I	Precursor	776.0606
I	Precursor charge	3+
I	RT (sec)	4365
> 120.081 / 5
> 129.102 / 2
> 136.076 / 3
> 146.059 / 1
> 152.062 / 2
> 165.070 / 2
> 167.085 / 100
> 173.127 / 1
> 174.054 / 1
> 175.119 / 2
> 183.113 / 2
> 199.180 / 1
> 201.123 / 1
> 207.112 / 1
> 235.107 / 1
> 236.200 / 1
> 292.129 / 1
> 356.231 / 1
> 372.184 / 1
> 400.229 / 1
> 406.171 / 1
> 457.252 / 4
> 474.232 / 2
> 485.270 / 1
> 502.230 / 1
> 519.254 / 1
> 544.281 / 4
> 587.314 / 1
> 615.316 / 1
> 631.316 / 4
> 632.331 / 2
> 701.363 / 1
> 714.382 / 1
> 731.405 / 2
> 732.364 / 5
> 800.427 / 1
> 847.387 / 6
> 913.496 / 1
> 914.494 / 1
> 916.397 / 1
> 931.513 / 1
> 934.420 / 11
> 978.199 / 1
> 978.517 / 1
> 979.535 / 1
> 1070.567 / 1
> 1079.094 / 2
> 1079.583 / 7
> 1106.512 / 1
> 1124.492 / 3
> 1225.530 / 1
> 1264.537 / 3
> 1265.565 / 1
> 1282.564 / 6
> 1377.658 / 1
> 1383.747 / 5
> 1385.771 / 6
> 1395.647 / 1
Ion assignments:
175.12,y1
400.23,y4
457.25,y5
544.28,y6
631.32,y7
732.36,y8
847.39,y9
934.42,y10
1124.49,y11
1225.53,y12
1282.56,y13
1395.65,y14
235.11,b2
292.13,b3
406.17,b4
519.25,b5
632.33,b6
731.41,b7
931.51,b9
916.40,y10-H2O
1264.54,y13-H2O
502.23,b5-NH3
615.32,b6-NH3
714.38,b7-NH3
800.43,b8-H2O
914.49,b9-NH3
207.11,a2
372.18,SGNL internal
120.08,Imm-F
Assignment: FSGNLLVSLLGTW[+3.9949]SDTSSGGPAR (0.90)
Modifications: oxidation to kynurenine on W13 | Bonds covered: 18 of 22 | Protein's organism: Homo sapiens | Observed mass: 2325.160 Da | Order taken from the database: F1-S2, S8-L9, G20-A22

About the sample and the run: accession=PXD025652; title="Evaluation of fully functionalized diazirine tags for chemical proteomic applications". This sample is of Homo sapiens origin. The proteins were cleaved with trypsin. Precursors were fragmented using HCD; instrument: Orbitrap Fusion Lumos.